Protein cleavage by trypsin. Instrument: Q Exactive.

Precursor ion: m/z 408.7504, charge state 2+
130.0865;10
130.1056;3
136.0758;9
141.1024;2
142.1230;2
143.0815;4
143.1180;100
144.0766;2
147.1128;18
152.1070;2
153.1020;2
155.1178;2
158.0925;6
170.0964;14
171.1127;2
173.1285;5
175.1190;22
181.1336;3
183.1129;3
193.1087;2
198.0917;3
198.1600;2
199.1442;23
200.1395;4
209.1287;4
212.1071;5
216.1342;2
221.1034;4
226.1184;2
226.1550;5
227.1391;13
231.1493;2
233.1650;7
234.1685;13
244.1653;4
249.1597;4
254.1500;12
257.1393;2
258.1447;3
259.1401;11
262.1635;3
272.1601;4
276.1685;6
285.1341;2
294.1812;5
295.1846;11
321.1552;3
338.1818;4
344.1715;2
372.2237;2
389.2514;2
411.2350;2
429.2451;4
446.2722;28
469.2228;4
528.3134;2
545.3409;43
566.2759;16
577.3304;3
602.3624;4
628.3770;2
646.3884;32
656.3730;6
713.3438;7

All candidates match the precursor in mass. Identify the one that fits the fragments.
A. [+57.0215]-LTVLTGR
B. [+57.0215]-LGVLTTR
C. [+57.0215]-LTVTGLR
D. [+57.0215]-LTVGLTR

[+57.0215]-LTVGLTR, candidate D.

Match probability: 90%
Ions assigned: 175.1190 -> y1 +R, 276.1685 -> y2 +T, 389.2514 -> y3 +L, 446.2722 -> y4 +G, 545.3409 -> y5 +V, 646.3884 -> y6 +T, 171.1127 -> b1 +[+57.0215]-L, 272.1601 -> b2 +T, 158.0925 -> y1-NH3, 259.1401 -> y2-NH3, 372.2237 -> y3-NH3, 429.2451 -> y4-NH3, 528.3134 -> y5-NH3, 628.3770 -> y6-H2O, 254.1500 -> b2-H2O, 143.1180 -> a1, 244.1653 -> a2, 258.1447 -> int. TVG